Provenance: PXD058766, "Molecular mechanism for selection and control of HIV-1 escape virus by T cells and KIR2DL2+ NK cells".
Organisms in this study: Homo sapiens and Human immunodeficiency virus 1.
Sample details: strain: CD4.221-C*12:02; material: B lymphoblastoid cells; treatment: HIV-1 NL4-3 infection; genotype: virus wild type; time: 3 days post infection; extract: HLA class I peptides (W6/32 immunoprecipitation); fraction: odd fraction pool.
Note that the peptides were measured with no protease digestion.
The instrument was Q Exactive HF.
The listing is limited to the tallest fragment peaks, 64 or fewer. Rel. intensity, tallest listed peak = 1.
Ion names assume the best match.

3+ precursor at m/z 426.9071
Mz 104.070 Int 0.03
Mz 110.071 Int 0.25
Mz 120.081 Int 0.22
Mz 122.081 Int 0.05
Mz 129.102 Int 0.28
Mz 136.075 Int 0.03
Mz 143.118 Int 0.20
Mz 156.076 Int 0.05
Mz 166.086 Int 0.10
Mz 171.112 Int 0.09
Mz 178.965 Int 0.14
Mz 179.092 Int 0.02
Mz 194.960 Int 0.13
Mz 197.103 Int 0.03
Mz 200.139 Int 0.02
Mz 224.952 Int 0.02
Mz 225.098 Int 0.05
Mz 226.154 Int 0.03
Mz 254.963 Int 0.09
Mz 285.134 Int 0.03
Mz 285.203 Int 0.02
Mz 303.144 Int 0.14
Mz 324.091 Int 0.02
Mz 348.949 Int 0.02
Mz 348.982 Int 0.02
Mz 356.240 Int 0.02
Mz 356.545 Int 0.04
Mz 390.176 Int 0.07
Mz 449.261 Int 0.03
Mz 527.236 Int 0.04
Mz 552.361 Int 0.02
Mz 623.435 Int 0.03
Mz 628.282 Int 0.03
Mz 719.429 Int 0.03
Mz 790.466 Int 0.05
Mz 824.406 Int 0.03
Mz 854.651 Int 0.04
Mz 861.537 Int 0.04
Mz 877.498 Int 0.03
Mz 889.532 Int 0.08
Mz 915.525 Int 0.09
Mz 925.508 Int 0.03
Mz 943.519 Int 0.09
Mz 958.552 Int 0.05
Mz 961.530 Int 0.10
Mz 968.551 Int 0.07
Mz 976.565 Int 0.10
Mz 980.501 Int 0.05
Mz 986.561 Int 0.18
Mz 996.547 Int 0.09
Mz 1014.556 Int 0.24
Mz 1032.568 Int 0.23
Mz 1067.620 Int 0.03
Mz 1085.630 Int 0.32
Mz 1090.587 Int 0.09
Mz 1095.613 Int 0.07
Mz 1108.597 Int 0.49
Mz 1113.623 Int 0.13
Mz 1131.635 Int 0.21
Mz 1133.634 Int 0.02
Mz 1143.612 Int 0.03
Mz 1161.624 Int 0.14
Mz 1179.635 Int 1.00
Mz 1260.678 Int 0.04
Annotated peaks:
166.086 y1 +F
303.144 y2 +H
390.176 y3 +S
980.501 y8
1108.597 y9 +K
1179.635 y10 +A
171.112 b2 +VA
889.532 b8
976.565 b9 +S
1113.623 b10 +H
285.134 y2-H2O
1090.587 y9-H2O
1161.624 y10-H2O
958.552 b9-H2O
1095.613 b10-H2O
143.118 a2
861.537 a8
1085.630 a10
197.103 int. SH-CO
200.139 int. AK
225.098 int. SH
110.071 imm. H
120.081 imm. F
Candidate: VAKHPVTRSHF
Estimated confidence: fairly high
Theoretical neutral mass: 1277.6993 Da; Error: +0.1 ppm; Explained intensity: 57%; Backbone bonds with an ion: 6 of 10; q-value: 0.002; Neutral mass: 1277.699 Da